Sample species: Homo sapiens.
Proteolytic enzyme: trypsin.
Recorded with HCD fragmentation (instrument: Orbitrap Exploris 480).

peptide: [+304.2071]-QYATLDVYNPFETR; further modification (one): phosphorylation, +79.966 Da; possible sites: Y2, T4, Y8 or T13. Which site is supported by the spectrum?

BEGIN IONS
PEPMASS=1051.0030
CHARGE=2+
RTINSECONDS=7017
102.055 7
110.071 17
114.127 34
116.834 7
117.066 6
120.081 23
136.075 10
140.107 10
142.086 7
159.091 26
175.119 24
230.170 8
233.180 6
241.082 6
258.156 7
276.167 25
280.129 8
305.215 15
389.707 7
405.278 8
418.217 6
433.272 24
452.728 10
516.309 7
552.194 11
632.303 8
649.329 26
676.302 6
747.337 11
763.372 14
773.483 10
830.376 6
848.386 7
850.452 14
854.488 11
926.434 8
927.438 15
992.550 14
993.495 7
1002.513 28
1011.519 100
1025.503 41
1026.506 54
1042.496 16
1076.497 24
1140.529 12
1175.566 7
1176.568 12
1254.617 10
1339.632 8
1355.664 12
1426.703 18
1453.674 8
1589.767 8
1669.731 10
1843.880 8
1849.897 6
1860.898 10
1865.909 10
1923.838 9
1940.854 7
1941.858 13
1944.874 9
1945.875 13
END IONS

Modification at Y2 explains b2+ at 676.302 and b3+ at 747.337; modification at T4 does not. The evidence from y8+ at 1025.503, b6+ at 1076.497 and y9+ at 1140.529 fits Y2 and not Y8. The observation of y2+ at 276.167, y5+ at 649.329 and y8+ at 1025.503 is consistent with Y2 and inconsistent with T13. So it is Y2: [+304.2071]-QY[+79.9663]ATLDVYNPFETR.

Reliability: 99%
Assignments: 1025.503 y8+ | 649.329 y5+ | 276.167 y2+ | 433.272 b1+ | 1076.497 b6+ | 175.119 y1+ | 120.081 immonium F | 1042.496 prec-NH3++ | 305.215 cleaved tag | 763.372 y6+ | 1140.529 y9+ | 747.337 b3+ | 136.075 immonium Y | 926.434 y7+ | 405.278 a1+ | 632.303 y5-NH3+ | 258.156 y2-H2O+ | 848.386 b4+ | 1175.566 b7+ | 102.055 immonium E | 830.376 b4-H2O+ | 676.302 b2+